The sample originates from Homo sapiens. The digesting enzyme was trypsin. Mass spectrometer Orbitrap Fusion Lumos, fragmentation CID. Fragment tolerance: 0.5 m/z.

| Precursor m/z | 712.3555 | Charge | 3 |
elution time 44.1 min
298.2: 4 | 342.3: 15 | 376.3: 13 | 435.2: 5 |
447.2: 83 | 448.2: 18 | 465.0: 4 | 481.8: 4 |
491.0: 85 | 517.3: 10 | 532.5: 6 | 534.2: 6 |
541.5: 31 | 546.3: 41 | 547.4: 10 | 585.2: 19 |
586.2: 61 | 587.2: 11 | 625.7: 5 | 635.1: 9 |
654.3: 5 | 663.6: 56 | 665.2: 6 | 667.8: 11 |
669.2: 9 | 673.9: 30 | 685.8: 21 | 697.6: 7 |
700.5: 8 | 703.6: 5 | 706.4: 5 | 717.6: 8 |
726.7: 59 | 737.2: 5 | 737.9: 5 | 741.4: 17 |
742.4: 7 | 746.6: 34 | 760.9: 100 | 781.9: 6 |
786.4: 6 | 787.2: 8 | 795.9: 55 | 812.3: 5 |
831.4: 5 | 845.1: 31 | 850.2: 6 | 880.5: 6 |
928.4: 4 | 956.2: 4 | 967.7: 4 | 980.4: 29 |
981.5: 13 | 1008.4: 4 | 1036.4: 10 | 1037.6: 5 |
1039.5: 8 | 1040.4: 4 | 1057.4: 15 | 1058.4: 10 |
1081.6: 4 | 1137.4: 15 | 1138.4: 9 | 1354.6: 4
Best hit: [+229.1629]-SAES[+79.9663]PSWTPAEHVAK[+229.1629] (confidence 70%) or [+229.1629]-SAESPS[+79.9663]WTPAEHVAK[+229.1629] (confidence 25%)
Too few site-determining ions to place the modification firmly.
Protein: Origin recognition complex subunit 1 (ORC1, Q13415); Residues: 196-210; Protein's organism: Homo sapiens; Neutral mass: 2134.045 Da
Ion assignments, taking the likeliest candidate: y12-98^2 760.9, y7^2 491.0, y2 447.2, b4-98 586.2, b11^2 or y11^2 726.7, y3 546.3, b12-98^2 746.6, y8^2 541.5, b13^2 845.1, y7 980.4, y2 iso1 448.2, b8-18 1137.4, b8-98 1057.4, y4^2 or b5-98^2 342.3, y1 376.3, y7 iso1 981.5, b4-98 iso1 587.2, b3 517.3, b7-18 1036.4, y3 iso1 547.4, b8-98 iso1 1058.4, b8-18 iso1 1138.4, y11-18^2 or b11-18^2 717.6, b14^2 880.5, b12-18^2 786.4, b6-18 850.2, y5 812.3, b14-98^2 831.4, prec-18^3 706.4, y8 1081.6, y7-18^2 481.8